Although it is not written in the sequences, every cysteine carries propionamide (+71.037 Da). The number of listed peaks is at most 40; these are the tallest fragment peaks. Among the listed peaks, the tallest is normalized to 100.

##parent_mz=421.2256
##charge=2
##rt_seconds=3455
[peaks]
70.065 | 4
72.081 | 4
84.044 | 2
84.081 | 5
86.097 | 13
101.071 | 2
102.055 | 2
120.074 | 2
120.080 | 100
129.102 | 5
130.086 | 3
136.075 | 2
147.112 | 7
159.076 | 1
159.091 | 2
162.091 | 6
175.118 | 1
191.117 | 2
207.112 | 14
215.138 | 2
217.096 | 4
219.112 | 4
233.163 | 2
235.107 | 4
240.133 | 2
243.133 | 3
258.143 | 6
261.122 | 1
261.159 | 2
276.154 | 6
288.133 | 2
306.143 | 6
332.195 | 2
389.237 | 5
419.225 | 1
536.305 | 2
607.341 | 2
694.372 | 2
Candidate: FSAFLEK (very strong)
Formula: C41H60N8O11
Mass error: -1.8 ppm
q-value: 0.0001
Taxon: Homo sapiens
Order taken from the database: none
Assigned peaks: 120.080 -> Imm-F | 207.112 -> a2 | 86.097 -> Imm-L/I | 147.112 -> y1 | 306.143 -> b3 | 276.154 -> y2 | 258.143 -> y2-H2O | 84.081 -> Imm-K-NH3 | 389.237 -> y3 | 129.102 -> y1-H2O | 217.096 -> b2-H2O | 235.107 -> b2 | 219.112 -> internal-AF | 130.086 -> y1-NH3 | 243.133 -> internal-LE | 694.372 -> y6 | 607.341 -> y5 | 102.055 -> Imm-E | 536.305 -> y4 | 332.195 -> internal-AFL | 288.133 -> b3-H2O | 215.138 -> internal-LE-CO | 191.117 -> internal-AF-CO | 261.159 -> internal-FL | 233.163 -> internal-FL-CO | 84.044 -> Imm-E-H2O | 419.225 -> internal-SAFL | 159.076 -> internal-SA

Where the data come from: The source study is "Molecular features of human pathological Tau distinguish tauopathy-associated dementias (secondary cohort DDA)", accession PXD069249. Species sampled: Homo sapiens. Experimental condition: material: brain tissue, Brodmann area 39; extract: sarkosyl-insoluble fraction; clinical group: corticobasal degeneration. The protein sample was treated with trypsin for digestion. The peptide ions were fragmented by HCD; the mass spectrometer was Q Exactive HF.